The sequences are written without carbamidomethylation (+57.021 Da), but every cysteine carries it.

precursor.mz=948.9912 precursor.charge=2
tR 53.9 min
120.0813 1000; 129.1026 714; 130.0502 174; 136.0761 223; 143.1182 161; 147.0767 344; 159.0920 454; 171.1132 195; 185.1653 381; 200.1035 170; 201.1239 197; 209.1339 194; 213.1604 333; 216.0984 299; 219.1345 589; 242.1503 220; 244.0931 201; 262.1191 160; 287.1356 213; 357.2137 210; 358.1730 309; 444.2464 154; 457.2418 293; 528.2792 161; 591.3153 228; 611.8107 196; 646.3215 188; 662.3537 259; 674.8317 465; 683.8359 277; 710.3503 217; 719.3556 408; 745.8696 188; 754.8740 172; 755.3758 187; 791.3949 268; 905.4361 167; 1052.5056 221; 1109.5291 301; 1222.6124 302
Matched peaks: 120.08 [imm F], 219.13 [y2], 674.83 [b13-H2O++], 719.36 [b14++], 185.17 [internal VI-CO], 213.16 [internal VI], 1222.61 [b11], 1109.53 [b10], 216.10 [internal SGA], 683.84 [b13++], 791.39 [b7], 662.35 [b6], 591.32 [b5], 1052.51 [b9], 242.15 [internal AAV], 710.35 [b14-H2O++], 287.14 [internal SGAA], 357.21 [b3], 244.09 [internal EN], 201.12 [y2-H2O], 611.81 [b11++], 171.11 [internal GL], 646.32 [b12-H2O++], 745.87 [b15-H2O++], 755.38 [b15++ isotope], 754.87 [b15++], 200.10 [internal GAA], 905.44 [b8], 143.12 [internal GL-CO], 262.12 [internal NF], 444.25 [b4]
Suggested sequence: KDLSFAENFGLSGAAAVIS [99%]
PTMs: none; Chemical formula: C85H133N21O28; Calculated mass: 1895.9629 Da; Share of listed intensity explained: 75%; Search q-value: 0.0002; From protein: ADP/ATP translocase (BOX15_Mlig015634g1, A0A267FYQ0); Taxon: Macrostomum lignano; Stretches of unproven order: K1-L3, S12-G13, A16-V17, I18-S19

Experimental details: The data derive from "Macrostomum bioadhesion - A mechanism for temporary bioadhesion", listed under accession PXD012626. Source species: Macrostomum lignano. Experimental condition: strain: DV1; material: tail tissue; extract: deglycosylated. The proteins underwent Lys-N digestion. Peptides were fragmented with HCD and the spectra were recorded on Q Exactive.